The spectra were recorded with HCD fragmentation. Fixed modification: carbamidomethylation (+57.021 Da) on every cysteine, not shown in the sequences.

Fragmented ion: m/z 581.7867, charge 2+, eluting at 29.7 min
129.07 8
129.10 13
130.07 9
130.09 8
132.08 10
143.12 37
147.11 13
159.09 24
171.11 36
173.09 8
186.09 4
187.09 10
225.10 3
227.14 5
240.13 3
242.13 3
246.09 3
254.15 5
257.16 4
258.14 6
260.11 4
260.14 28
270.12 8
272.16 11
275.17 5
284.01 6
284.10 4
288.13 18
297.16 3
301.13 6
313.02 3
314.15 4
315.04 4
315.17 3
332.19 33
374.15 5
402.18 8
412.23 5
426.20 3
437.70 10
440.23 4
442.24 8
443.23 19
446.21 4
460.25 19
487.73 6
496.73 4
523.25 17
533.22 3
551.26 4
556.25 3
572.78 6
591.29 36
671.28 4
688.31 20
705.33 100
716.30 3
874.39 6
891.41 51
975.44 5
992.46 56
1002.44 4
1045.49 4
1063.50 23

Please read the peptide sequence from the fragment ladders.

The precursor appears at m/z 581.7867 with charge 2+; its neutral mass is 1161.559 Da.

Reading the y ions from the C-terminus, with water plus a proton (19.018) as the start:
y1 147.11: +128.09 = K
y2 275.17: +128.06 = Q
y3 332.19: +57.02 = G
y4 460.25: +128.06 = Q
y5 591.29: +131.04 = M
y6 705.33: +114.04 = N
y7 891.41: +186.08 = W
y8 992.46: +101.05 = T
y9 1063.50: +71.04 = A
From the last y ion to the intact peptide (MH+): 99.07 = V

We read the b series from the N-terminus, starting from a proton (1.007):
b2 171.11: +170.10 = a gap, perhaps A + V, or G + L/I
b3 272.16: +101.05 = T

VATWNMQGQK, calculated mass 1161.560 Da, is the peptide that was matched.

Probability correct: 0.99
Annotation:
147.11 → y1
275.17 → y2
332.19 → y3
460.25 → y4
591.29 → y5
705.33 → y6
891.41 → y7
446.21 → y7 2+
992.46 → y8
496.73 → y8 2+
1063.50 → y9
171.11 → b2
272.16 → b3
129.10 → y1-H2O
130.09 → y1-NH3
257.16 → y2-H2O
258.14 → y2-NH3
315.17 → y3-NH3
442.24 → y4-H2O
443.23 → y4-NH3
688.31 → y6-NH3
874.39 → y7-NH3
437.70 → y7-NH3 2+
975.44 → y8-NH3
487.73 → y8-H2O 2+
1045.49 → y9-H2O
523.25 → y9-H2O 2+
254.15 → b3-H2O
440.23 → b4-H2O
143.12 → a2
572.78 → p-H2O 2+
173.09 → int(AT)
186.09 → int(QG)
246.09 → int(NM)
260.11 → int(MQ)
260.14 → int(TW-CO)
270.12 → int(TW-H2O)
288.13 → int(TW)
301.13 → int(WN)
314.15 → int(QGQ)
374.15 → int(NMQ)
402.18 → int(TWN)
533.22 → int(TWNM)
159.09 → immonium W